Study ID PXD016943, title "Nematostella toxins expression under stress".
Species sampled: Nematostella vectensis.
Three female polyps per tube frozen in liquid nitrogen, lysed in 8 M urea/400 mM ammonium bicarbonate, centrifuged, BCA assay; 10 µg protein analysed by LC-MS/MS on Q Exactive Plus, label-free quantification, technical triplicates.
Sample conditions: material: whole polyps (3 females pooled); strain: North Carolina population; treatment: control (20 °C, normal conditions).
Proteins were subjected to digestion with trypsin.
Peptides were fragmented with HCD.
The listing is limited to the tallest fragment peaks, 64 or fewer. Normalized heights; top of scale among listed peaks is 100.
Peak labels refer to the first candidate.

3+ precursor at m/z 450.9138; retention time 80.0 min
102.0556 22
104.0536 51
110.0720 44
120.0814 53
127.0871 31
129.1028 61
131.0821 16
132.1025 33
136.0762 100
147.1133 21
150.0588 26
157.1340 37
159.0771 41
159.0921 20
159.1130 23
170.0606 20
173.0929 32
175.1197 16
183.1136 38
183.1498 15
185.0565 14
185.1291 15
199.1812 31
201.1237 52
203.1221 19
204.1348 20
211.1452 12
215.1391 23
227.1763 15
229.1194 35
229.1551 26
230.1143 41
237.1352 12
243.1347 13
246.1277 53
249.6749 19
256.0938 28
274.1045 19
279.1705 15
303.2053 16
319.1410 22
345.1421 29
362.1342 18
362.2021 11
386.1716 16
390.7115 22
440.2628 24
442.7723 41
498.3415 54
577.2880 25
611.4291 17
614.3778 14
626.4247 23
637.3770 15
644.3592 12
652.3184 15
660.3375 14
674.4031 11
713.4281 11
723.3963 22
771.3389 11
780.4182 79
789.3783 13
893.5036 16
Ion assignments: 147.11 is y1+ +K | 204.13 is y2+ +G | 303.21 is y3+ +V | 440.26 is y4+ +H | 723.40 is y6+ +PW | 362.20 is y6++ | 780.42 is y7+ +G | 390.71 is y7++ | 893.50 is y8+ +I | 229.12 is b2+ +LD | 129.10 is y1-H2O+ | 201.12 is a2+ | 230.11 is SAA internal | 256.09 is DSA-H2O internal | 274.10 is DSA internal | 345.14 is DSAA internal | 577.29 is PWHVG internal | 110.07 is imm(H) | 159.09 is imm(W)
Candidate peptides: {"LDSAAIGPWHVGK": 0.99}
Chemical formula: C62H95N17O17
Precursor error: +7.7 ppm
Matched intensity: 34%
Bonds covered: 8 of 12
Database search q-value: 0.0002
Residues whose order the peaks leave open: L1-D2, S3-A5, P8-W9